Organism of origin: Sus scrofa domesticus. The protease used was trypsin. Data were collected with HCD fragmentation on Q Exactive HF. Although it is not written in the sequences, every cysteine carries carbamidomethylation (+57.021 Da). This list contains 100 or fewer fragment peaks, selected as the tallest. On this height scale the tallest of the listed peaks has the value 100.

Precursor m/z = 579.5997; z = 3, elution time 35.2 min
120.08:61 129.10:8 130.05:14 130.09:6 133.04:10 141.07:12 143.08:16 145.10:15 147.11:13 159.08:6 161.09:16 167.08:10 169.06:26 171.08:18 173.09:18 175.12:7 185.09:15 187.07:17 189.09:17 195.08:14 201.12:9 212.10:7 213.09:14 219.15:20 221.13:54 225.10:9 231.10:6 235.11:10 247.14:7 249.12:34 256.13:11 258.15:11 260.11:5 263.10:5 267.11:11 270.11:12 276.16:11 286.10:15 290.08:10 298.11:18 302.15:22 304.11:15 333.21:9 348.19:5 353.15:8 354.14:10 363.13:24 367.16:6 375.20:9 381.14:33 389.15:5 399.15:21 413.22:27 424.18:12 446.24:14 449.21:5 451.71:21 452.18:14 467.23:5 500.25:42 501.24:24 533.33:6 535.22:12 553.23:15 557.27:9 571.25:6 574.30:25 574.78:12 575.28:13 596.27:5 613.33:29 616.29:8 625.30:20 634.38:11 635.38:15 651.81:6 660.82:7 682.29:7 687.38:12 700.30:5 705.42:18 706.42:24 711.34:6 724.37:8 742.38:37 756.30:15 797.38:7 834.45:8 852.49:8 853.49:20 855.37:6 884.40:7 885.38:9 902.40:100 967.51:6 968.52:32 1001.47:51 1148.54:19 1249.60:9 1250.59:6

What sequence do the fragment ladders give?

Precursor at m/z 579.5997 and 3+, hence neutral mass 1735.777 Da.

y series read C-terminus first; origin at water plus a proton (19.018):
y1 147.11: +128.09 = K
y2 276.16: +129.05 = E
y3 413.22: +137.06 = H
y4 500.25: +87.03 = S
y5 613.33: +113.08 = L/I
y6 742.38: +129.05 = E
y7 902.40: +160.02 = C(+57.02)
y8 1001.47: +99.07 = V
y9 1148.54: +147.07 = F
y10 1249.60: +101.06 = T
What remains between the final y ion and the whole peptide (MH+)? 487.18 = a stretch that the mass alone does not identify

Combined: <gap 487.18>TFVCELSHEK. These steps give only the mass of each gap. Leu and Ile weigh the same, so both are written L.

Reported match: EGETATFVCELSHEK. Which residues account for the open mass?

487.18 Da is EGETA, whose residues add up to 487.191.
The whole peptide comes to 1735.772 Da, against 1735.777 measured.

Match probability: 99%
Fragment annotation:
| m/z | ion |
|---|---|
| 120.08 | Imm-F |
| 129.10 | y1-H2O |
| 130.09 | y1-NH3 |
| 133.04 | Imm-C(cam) |
| 145.10 | internal TA-CO |
| 147.11 | y1 |
| 159.08 | a2 |
| 169.06 | b2-H2O |
| 173.09 | internal TA |
| 187.07 | b2 |
| 201.12 | internal LS |
| 213.09 | internal ET-H2O |
| 219.15 | internal FV-CO |
| 221.13 | internal TF-CO |
| 225.10 | internal SH |
| 231.10 | internal ET |
| 247.14 | internal FV |
| 249.12 | internal TF |
| 258.15 | y2-H2O |
| 260.11 | internal VC |
| 267.11 | internal HE |
| 276.16 | y2 |
| 290.08 | internal CE |
| 298.11 | b3-H2O |
| 348.19 | internal TFV |
| 354.14 | internal SHE |
| 389.15 | internal VCE |
| 399.15 | b4-H2O |
| 413.22 | y3 |
| 451.71 | y7^2 |
| 467.23 | internal ELSH |
| 500.25 | y4 |
| 501.24 | y8^2 |
| 574.78 | y9^2 |
| 613.33 | y5 |
| 616.29 | y10-H2O^2 |
| 625.30 | y10^2 |
| 651.81 | y11-H2O^2 |
| 660.82 | y11^2 |
| 711.34 | y12^2 |
| 724.37 | y6-H2O |
| 742.38 | y6 |
| 884.40 | y7-H2O |
| 885.38 | y7-NH3 |
| 902.40 | y7 |
| 1001.47 | y8 |
| 1148.54 | y9 |
| 1249.60 | y10 |